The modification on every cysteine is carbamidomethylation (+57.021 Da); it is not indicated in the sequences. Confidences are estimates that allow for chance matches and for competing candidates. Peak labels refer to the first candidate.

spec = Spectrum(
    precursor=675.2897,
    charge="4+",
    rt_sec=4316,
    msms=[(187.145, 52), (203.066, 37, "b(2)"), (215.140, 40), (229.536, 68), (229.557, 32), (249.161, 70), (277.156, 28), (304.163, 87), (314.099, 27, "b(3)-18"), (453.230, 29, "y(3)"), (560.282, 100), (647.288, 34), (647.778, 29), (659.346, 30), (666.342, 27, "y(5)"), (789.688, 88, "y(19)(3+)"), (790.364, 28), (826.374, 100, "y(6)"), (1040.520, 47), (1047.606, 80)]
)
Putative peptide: DSEGNEKEEEKETETHCNVFMR [0.90]
PTMs: only the fixed ones | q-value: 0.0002 | From protein: RRM domain-containing protein (hrpu-2, G4SPY0) | Protein positions: 446-467 | Organism: Caenorhabditis elegans

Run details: The sample was prepared from Caenorhabditis elegans. Sample details: material: whole animals, neuronal proteins labelled by TurboID; genotype: pan-neuronal pkc-1(A160E) gain of function; pan-neuronal TurboID; time: young adult; extract: streptavidin-enriched proteins, total peptides. Proteins were proteolysed with trypsin. Instrument used: Q Exactive HF. Fragmentation used: HCD.